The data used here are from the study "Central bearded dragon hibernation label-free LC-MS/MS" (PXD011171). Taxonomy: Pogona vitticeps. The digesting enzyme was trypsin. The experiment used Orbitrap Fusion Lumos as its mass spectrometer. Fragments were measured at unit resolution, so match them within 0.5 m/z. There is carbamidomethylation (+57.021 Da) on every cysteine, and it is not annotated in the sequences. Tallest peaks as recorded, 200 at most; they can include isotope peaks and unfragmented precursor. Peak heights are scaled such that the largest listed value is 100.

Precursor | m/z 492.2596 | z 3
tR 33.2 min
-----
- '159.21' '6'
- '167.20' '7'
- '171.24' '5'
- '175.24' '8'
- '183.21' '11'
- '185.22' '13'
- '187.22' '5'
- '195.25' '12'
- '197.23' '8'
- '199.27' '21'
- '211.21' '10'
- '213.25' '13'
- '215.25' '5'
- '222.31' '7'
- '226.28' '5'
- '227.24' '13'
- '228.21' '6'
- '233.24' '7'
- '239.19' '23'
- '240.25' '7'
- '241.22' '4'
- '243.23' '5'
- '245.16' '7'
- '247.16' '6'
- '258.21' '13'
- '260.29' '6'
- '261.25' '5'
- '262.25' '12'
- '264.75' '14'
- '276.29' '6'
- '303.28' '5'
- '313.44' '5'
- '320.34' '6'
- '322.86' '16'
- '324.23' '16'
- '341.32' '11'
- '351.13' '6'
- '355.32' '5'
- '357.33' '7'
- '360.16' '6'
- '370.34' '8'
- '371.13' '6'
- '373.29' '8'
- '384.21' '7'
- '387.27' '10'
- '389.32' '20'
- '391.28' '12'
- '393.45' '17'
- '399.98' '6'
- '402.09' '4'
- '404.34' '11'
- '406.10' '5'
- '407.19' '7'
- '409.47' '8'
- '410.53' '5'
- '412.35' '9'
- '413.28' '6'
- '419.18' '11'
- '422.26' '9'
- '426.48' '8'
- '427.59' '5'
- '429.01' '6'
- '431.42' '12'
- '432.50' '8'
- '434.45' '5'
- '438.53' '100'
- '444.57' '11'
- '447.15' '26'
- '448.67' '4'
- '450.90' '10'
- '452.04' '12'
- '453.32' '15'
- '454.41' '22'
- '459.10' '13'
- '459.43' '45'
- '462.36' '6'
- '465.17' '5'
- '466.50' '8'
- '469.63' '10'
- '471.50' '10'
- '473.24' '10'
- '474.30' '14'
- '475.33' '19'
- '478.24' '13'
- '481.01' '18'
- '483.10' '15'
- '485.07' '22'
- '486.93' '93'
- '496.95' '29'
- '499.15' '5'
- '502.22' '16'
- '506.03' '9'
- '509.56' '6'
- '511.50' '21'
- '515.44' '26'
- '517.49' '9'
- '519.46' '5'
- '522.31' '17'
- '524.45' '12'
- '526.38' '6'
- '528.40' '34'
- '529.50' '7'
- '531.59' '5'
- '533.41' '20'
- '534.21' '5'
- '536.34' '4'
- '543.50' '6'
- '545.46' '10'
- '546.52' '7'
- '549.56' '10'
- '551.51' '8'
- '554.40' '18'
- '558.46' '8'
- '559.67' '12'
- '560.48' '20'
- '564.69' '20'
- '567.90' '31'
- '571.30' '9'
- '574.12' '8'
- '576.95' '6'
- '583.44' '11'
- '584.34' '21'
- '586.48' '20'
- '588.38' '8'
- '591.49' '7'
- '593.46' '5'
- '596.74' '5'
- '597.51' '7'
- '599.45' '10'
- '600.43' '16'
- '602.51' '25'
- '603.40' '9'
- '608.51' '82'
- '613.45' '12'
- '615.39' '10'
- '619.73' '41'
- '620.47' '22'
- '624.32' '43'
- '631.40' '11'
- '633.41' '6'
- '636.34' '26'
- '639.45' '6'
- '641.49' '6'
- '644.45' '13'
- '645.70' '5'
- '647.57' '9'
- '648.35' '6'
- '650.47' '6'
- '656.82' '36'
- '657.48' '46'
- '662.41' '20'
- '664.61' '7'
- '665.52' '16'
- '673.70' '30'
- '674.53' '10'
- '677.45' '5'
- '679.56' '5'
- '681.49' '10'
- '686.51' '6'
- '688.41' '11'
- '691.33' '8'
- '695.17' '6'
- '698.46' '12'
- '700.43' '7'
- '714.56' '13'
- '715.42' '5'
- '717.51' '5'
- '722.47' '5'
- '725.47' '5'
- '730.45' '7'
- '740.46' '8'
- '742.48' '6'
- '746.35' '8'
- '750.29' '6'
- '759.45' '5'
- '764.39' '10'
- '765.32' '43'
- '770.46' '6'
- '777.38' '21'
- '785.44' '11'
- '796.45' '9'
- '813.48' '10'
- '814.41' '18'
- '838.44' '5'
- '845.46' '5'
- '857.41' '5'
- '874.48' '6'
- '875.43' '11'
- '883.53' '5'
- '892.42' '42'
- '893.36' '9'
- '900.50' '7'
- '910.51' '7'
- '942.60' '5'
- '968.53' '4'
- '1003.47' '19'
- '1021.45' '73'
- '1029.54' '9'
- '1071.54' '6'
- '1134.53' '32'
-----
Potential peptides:
* KVLIEDDEEKEK, almost certain
Modified residues: none | Elemental formula: C63H107N15O25 | Matched intensity: 18% | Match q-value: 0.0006
Assignments: y2 276.29, y6 2+ 389.32, y3 404.34, b4 454.41, y8 2+ 511.50, y4 533.41, y9 2+ 567.90, b5 583.44, b10 2+ 600.43, y10 2+ 624.32, y5 662.41, y11 2+ 673.70, b6 698.46, y6 777.38, b7 813.48, y7 892.42, y7 isotope 893.36, b8 942.60, y8 1021.45, b9 1071.54, y9 1134.53